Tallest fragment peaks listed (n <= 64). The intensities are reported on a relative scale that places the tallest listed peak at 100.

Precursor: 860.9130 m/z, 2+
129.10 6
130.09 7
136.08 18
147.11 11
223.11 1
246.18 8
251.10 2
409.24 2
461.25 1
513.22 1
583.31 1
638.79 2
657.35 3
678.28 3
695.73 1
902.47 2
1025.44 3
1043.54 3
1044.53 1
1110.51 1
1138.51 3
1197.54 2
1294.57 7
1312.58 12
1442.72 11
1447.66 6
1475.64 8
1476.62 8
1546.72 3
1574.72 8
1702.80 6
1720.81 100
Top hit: YDENRPYSISSYVK
P(correct): 0.99
Competing matches: -
Modifications: none; Elemental formula: C77H113N19O26; Matched intensity: 90%; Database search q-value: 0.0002; Neutral mass: 1719.811 Da
Explained peaks: 1720.81 prec; 136.08 imm(Y); 1312.58 b11; 1442.72 y12; 147.11 y1; 1574.72 b13; 246.18 y2; 1475.64 b12; 1294.57 b11-H2O; 130.09 y1-NH3; 129.10 y1-H2O; 1447.66 a12; 1546.72 a13; 1025.44 b8; 657.35 y11²⁺; 1138.51 b9; 678.28 b5; 1043.54 y9; 251.10 a2; 409.24 y3; 583.31 y5; 1110.51 a9; 513.22 b8²⁺

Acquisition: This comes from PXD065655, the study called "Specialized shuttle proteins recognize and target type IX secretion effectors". In terms of species, the sample is from Flavobacterium johnsoniae. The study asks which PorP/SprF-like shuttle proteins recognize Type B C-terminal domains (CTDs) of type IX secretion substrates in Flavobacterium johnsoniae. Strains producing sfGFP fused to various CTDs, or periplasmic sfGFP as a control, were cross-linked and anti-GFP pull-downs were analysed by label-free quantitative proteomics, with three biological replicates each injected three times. Sample details: strain: CJ1827 (streptomycin-resistant derivative of ATCC 17061); material: cell lysate; medium: Casitone Yeast Extract (CYE); extract: anti-GFP co-immunoprecipitation after DSSO cross-linking. The digesting enzyme was trypsin. Measurements were performed with Q Exactive Plus as the instrument. The peak lists were processed by MaxQuant, which moves fragments of known charge to their 1+ m/z.